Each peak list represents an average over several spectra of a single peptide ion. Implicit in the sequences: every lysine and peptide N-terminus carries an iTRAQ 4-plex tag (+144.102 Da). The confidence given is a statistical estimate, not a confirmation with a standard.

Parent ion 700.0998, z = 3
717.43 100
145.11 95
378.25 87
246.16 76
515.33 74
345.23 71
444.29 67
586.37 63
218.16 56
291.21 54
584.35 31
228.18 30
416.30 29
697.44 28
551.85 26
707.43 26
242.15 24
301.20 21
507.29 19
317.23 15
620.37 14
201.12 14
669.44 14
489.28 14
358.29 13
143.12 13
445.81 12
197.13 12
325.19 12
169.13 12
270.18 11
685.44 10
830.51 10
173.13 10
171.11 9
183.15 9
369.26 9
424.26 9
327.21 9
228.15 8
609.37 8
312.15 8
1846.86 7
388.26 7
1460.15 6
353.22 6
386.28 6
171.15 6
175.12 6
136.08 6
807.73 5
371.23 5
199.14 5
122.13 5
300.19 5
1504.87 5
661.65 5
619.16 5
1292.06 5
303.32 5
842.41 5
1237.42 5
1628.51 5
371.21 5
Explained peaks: {"internal-VA-CO": 143.12, "whole tag": 145.11, "internal-VP-CO": 169.13, "internal-VA": 171.11, "internal-VV-CO": 171.15, "internal-VP": 197.13, "internal-VV": 199.14, "a1": 218.16, "internal-VAA": 242.15, "b1": 246.16, "internal-VVA": 270.18, "y1": 291.21, "internal-PVD": 312.15, "a2": 317.23, "b2-H2O": 327.21, "b2": 345.23, "internal-KL-CO": 358.29, "y2": 378.25, "internal-KL": 386.28, "a3": 416.30, "b3": 444.29, "y3-H2O": 489.28, "y3": 507.29, "b4": 515.33, "y7^2": 551.85, "internal-PVDK": 584.35, "b5": 586.37, "y8^2": 609.37, "y4": 620.37, "b6": 685.44, "internal-PVDKL": 697.44, "y10^2": 707.43, "y5": 717.43, "y6": 830.51}
What it could be: {"TVVAAVPVDKLPLESK": "99%"}
Molecular formula: C88[13C]9H168N21[15N]3O26
Calculated monoisotopic mass: 2097.2775 Da
Taxon: Arabidopsis thaliana

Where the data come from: The sample was taken from Arabidopsis thaliana. Fragmented by HCD.